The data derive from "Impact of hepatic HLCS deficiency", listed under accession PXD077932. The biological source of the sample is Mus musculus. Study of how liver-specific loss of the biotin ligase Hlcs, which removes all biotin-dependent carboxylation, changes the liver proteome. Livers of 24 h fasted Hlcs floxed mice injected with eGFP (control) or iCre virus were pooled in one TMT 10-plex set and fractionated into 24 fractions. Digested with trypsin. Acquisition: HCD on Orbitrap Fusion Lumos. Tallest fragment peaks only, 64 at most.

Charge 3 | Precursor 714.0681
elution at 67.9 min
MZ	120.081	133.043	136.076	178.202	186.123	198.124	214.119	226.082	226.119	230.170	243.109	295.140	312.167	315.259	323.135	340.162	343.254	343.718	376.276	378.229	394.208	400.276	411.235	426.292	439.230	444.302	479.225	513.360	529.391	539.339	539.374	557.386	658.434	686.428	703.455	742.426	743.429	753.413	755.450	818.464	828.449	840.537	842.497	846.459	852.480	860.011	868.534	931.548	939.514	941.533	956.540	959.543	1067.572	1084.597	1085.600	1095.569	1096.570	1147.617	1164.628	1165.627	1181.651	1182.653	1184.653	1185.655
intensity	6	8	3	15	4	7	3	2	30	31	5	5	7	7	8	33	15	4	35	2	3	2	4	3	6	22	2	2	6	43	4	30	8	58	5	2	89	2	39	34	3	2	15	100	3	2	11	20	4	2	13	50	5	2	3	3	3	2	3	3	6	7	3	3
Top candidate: [TMT6plex]-ITLEC[Carbamidomethyl]LPQNVGFYK[TMT6plex]
Confidence: 99%
PTMs: a TMT 6/10/11-plex tag on the N-terminus, carbamidomethylation on C5 and a TMT 6/10/11-plex tag on K14 | Calculated monoisotopic mass: 2139.1804 Da | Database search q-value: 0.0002 | Residues the ladder does not order: G11-F12
Assigned peaks: [(376.276, "y(1) +K[TMT6plex]"), (539.339, "y(2) +Y"), (743.429, "y(4) +GF"), (842.497, "y(5) +V"), (956.540, "y(6) +N"), (1084.597, "y(7) +Q"), (1181.651, "y(8) +P"), (343.254, "b(1) +[TMT6plex]-I"), (444.302, "b(2) +T"), (557.386, "b(3) +L"), (686.428, "b(4) +E"), (846.459, "b(5) +C[Carbamidomethyl]"), (959.543, "b(6) +L"), (1184.653, "b(8) +PQ"), (939.514, "y(6)-NH3"), (1067.572, "y(7)-NH3"), (1164.628, "y(8)-NH3"), (426.292, "b(2)-H2O"), (539.374, "b(3)-H2O"), (828.449, "b(5)-H2O"), (941.533, "b(6)-H2O"), (315.259, "a(1)"), (529.391, "a(3)"), (658.434, "a(4)"), (818.464, "a(5)"), (931.548, "a(6)"), (186.123, "int. NV-CO"), (198.124, "int. PQ-CO"), (214.119, "int. NV"), (226.119, "int. PQ"), (243.109, "int. QN"), (340.162, "int. PQN"), (439.230, "int. PQNV"), (120.081, "immonium F"), (133.043, "immonium C(cam)"), (136.076, "immonium Y"), (230.170, "tag ion"), (1085.600, "y(7) iso1"), (1165.627, "y(8)-NH3 iso1"), (1182.653, "y(8) iso1"), (1185.655, "b(8) iso1")]